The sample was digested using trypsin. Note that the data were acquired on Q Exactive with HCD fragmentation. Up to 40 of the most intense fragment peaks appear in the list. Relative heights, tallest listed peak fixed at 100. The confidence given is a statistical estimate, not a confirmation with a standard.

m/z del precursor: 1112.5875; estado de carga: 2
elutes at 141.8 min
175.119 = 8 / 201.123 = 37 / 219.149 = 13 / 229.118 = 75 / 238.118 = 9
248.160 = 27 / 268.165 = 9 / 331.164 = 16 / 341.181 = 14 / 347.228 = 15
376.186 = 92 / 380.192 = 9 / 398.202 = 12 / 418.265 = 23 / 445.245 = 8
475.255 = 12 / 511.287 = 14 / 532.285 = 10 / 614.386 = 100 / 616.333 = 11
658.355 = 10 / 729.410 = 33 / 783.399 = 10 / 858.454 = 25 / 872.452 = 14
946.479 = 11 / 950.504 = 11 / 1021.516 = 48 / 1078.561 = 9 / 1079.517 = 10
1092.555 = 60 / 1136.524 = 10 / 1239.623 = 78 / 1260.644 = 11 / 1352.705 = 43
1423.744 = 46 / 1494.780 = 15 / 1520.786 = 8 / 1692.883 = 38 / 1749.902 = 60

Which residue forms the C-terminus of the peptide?
K, lysine.

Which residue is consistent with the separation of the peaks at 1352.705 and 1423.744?
A residue mass of 71.037, that of alanine (A), matches the observed gap of 71.039.

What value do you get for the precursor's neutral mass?
2223.160 Da, where the mass equals 2 times (m/z − 1.00728).

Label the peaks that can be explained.
248.160: y2+ +TK | 347.228: y3+ +V | 418.265: y4+ +A | 614.386: y6+ +PV | 729.410: y7+ +D | 858.454: y8+ +E | 1021.516: y9+ +Y | 1092.555: y10+ +A | 1239.623: y11+ +F | 1352.705: y12+ +L | 1423.744: y13+ +A | 1494.780: y14+ +A | 1692.883: y16+ +PT | 1749.902: y17+ +G | 229.118: b2+ +DI | 376.186: b3+ +F | 475.255: b4+ +V | 872.452: b9+ | 783.399: b8-H2O+ | 201.123: a2+ | 268.165: int. PVA | 341.181: int. PTAA

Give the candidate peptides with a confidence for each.
1. DIFVGPTAALFAYEDPVAVTK, good, 90%